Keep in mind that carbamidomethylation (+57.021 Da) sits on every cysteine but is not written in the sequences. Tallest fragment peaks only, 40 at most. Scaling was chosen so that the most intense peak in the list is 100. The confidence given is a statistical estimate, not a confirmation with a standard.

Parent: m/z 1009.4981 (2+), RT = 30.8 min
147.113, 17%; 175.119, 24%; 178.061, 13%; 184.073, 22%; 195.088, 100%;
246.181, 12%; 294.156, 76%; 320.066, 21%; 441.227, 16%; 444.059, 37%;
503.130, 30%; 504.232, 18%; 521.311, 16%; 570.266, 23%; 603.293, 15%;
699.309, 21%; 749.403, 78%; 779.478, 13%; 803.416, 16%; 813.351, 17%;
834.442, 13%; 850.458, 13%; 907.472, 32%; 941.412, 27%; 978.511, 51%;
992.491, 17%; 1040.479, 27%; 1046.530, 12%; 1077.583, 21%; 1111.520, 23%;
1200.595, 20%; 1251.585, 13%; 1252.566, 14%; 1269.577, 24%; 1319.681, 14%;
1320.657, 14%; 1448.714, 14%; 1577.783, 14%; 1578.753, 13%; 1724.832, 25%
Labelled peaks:
147.113 y1 +K
246.181 y2 +V
521.311 y4 +FQ
749.403 y6 +PM
850.458 y7 +T
907.472 y8 +G
978.511 y9 +A
1077.583 y10 +V
1319.681 y12 +NQ
1448.714 y13 +E
1577.783 y14 +E
1724.832 y15 +F
195.088 b2 +GH
294.156 b3 +V
441.227 b4 +F
570.266 b5 +E
699.309 b6 +E
813.351 b7 +N
941.412 b8 +Q
1040.479 b9 +V
1111.520 b10 +A
1269.577 b12 +GT
1251.585 b12-H2O
1252.566 b12-NH3
504.232 int. PMFQ
603.293 int. PMFQV
Proposed peptides:
1. GHVFEENQVAGTPMFQVK - 0.99
Calculated mass: 2016.9727 Da | Stretches of unproven order: G1-H2, P13-M14, F15-Q16

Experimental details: Derived from Pocillopora acuta. Sample details: material: whole larvae (pool of 10); time: planula larva. Proteins were subjected to digestion with trypsin. Which instrument and fragmentation? Q Exactive HF and HCD.